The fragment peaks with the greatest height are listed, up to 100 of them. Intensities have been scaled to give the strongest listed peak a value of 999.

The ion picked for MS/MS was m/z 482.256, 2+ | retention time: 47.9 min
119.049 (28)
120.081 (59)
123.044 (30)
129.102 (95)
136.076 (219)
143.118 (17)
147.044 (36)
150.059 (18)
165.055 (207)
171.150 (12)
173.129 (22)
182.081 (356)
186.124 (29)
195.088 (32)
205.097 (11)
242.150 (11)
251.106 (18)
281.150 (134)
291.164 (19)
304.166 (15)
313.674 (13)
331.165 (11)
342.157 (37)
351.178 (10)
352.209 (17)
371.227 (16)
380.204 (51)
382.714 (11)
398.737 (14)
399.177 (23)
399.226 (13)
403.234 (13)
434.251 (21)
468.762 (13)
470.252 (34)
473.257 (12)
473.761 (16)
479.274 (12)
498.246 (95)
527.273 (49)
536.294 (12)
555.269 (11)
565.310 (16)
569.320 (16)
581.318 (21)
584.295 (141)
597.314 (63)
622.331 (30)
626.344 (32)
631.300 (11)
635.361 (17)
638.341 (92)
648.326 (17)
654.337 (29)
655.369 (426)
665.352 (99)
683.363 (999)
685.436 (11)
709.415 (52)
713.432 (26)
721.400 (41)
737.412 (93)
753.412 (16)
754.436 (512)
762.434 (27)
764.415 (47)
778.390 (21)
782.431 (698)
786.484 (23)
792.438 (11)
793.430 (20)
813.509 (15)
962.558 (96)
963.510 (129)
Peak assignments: y1 at 182.081, y2 at 281.150, y7 at 778.390, b2 at 186.124, b4 at 380.204, b5 at 527.273, b6 at 584.295, b7 at 683.363, b8 at 782.431, b7-18 at 665.352, b8-18 at 764.415, b8-18^2 at 382.714, a4 at 352.209, a7 at 655.369, a8 at 754.436, precursor at 963.510, internal GH at 195.088, internal FG at 205.097, internal FGV at 304.166, internal GHF at 342.157, internal GHFG at 399.177, internal FGVV at 403.234, internal KGHF at 470.252, imm F at 120.081, imm Y at 136.076
Sequences that fit:
- GKGHFGVVY [0.99]
Formula: C46H66N12O11; Intensity explained: 73%; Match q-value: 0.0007; Taxon: Homo sapiens; Observed mass: 962.497 Da

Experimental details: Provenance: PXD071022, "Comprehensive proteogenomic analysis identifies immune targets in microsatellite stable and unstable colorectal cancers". Derived from Homo sapiens. The peptides were not produced by a protease digestion step. Mass spectrometer: Orbitrap Ascend.